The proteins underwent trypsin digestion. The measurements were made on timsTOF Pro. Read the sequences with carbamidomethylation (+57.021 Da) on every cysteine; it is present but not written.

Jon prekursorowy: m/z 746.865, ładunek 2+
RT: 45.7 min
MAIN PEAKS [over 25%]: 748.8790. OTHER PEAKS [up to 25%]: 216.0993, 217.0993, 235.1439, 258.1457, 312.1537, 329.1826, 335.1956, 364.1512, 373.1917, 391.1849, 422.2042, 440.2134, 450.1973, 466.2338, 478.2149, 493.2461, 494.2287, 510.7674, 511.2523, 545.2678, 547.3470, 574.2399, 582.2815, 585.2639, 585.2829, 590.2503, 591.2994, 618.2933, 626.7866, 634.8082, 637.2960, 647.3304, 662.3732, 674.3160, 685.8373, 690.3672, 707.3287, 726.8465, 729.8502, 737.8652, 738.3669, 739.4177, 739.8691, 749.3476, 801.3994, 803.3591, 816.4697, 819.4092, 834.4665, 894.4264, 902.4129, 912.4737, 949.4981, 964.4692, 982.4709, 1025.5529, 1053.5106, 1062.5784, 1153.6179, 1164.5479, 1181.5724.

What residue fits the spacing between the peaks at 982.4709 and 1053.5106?
A difference of 71.0397 is observed; it matches alanine (A), residue mass 71.0371.

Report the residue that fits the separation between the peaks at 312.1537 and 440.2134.
Peak-to-peak difference 128.0597; matches glutamine (Q), residue mass 128.0586.

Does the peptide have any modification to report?
Yes. Present: cyclisation to pyroglutamate on the N-terminus.

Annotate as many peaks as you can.
| m/z | ion |
|---|---|
| 391.18 | y3 +DEK |
| 478.21 | y4 +S |
| 591.30 | y5 +L |
| 690.37 | y6 +V |
| 819.41 | y7 +E |
| 982.47 | y8 +Y |
| 1053.51 | y9 +A |
| 1181.57 | y10 +Q |
| 634.81 | y11^2+ +S |
| 312.15 | b3 +(-17.03)-QLS |
| 440.21 | b4 +Q |
| 511.25 | b5 +A |
| 674.32 | b6 +Y |
| 803.36 | b7 +E |
| 258.15 | y2-H2O |
| 801.40 | y7-H2O |
| 964.47 | y8-H2O |
| 1164.55 | y10-NH3 |
| 582.28 | y10-H2O^2+ |
| 422.20 | b4-H2O |
| 493.25 | b5-H2O |
| 494.23 | b5-NH3 |
| 737.87 | precursor-H2O^2+ |
| 216.10 | internal SQ |
| 329.18 | internal LSQ |
| 364.15 | internal AYE |
| 450.20 | internal SQAY |

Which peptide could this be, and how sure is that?
(-17.03)-QLSQAYEVLSDEK
Est. probability: 99%
Other possibilities: none

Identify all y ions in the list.
y3, y4, y5, y6, y7, y8, y9, y10 and y11.

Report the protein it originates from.
Uncharacterized protein (XAT740_LOCUS45475, A0A815Z683, Adineta ricciae), residues 58 to 70; the same sequence is also encoded elsewhere (other genes: 11).

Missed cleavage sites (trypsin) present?
No missed cleavages.

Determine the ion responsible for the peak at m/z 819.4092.
m/z: 819.4092 | Ion: y7 | Description: the last 7 residues (EVLSDEK), charge 1+